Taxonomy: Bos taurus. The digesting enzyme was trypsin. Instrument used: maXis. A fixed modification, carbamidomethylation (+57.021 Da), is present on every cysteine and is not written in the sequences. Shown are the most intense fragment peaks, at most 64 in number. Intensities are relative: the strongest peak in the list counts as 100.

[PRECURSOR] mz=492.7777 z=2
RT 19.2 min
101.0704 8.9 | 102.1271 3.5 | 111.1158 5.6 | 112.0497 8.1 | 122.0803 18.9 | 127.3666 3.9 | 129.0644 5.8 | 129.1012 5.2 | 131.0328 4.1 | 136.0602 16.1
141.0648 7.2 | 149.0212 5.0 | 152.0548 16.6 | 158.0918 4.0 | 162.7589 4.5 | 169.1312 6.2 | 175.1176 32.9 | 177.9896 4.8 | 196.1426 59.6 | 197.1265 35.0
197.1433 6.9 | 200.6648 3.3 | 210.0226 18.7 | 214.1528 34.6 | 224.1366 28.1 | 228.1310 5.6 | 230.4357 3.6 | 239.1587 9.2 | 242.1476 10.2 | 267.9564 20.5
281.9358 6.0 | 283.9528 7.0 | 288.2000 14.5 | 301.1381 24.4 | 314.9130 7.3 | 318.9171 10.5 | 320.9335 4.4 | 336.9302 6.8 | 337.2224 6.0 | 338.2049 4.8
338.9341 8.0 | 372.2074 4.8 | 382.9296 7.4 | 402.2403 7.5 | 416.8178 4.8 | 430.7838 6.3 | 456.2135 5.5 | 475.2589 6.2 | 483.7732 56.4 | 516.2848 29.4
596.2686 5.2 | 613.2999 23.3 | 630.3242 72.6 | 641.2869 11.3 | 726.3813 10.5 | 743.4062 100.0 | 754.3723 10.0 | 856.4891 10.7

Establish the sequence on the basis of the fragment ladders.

The precursor appears at m/z 492.7777 with charge 2+; its neutral mass is 983.541 Da.

Reading from the C-terminal end, the y series starts at water plus a proton (19.018):
y1 175.1176: +156.0998 = R
y2 288.2000: +113.0824 = L/I
y3 402.2403: +114.0403 = N
y4 516.2848: +114.0445 = N
y5 630.3242: +114.0394 = N
y6 743.4062: +113.0820 = L/I
y7 856.4891: +113.0829 = L/I
Gap between the last y ion and the whole peptide (MH+): 128.06 = Q

The matched sequence, QLLNNNIR, has a theoretical mass of 983.551 Da. The mass differences alone cannot distinguish L from I.

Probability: 0.99
Peak identities: y1 175.1176, y2 288.2000, y3 402.2403, y4 516.2848, y5 630.3242, y6 743.4062, y6 2+ 372.2074, y7 856.4891, b2 242.1476, y1-NH3 158.0918, y5-NH3 613.2999, y6-NH3 726.3813, b2-H2O 224.1366, b3-H2O 337.2224, b3-NH3 338.2049, a1 101.0704, a2 214.1528, precursor-H2O 2+ 483.7732, int(LN) 228.1310, int(LNNN) 456.2135